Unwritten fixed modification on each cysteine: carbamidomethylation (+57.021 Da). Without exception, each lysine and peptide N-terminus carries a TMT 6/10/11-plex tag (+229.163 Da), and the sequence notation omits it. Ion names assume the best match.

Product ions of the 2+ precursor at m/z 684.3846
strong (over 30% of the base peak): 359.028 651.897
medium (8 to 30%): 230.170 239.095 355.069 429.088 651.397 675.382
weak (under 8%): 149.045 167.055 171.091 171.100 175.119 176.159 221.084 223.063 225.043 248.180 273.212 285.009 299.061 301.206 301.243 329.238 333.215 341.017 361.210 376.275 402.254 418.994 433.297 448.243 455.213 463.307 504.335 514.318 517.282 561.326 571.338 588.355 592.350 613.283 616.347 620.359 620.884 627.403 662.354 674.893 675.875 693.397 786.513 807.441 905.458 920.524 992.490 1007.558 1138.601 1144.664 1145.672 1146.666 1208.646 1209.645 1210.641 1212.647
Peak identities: y1 +K (376.275) | y2 +S (463.307) | y3 +E (592.350) | y4 +T (693.397) | y5 +N (807.441) | y6 +L (920.524) | y7 +S (1007.558) | b1 +M (361.210) | b2 +S (448.243) | b3 +L (561.326) | b6 +NTE (905.458) | b7 +S (992.490) | y4-H2O (675.382) | a1 (333.215) | precursor-NH3²⁺ (675.875) | intact tag (230.170)
Best candidate: MSLNTESK
Conf.: good, 90%
PTMs: only the fixed ones | Chemical formula: C52[13C]8H104N12[15N]2O19S | Theoretical neutral mass: 1366.7532 Da | From protein: Type I-C CRISPR-associated protein Cas8c/Csd1 (cas8c, A0ABX6NI11) | Observed mass: 1366.755 Da

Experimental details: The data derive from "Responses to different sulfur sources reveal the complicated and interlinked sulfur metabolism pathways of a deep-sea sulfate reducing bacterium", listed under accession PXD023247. Biological source: Oceanidesulfovibrio marinus. Recorded for this sample: run type: fraction series; strain: CS1; material: cells. Digestion of the proteins employed trypsin. Instrument: Q Exactive Plus; fragmentation: HCD.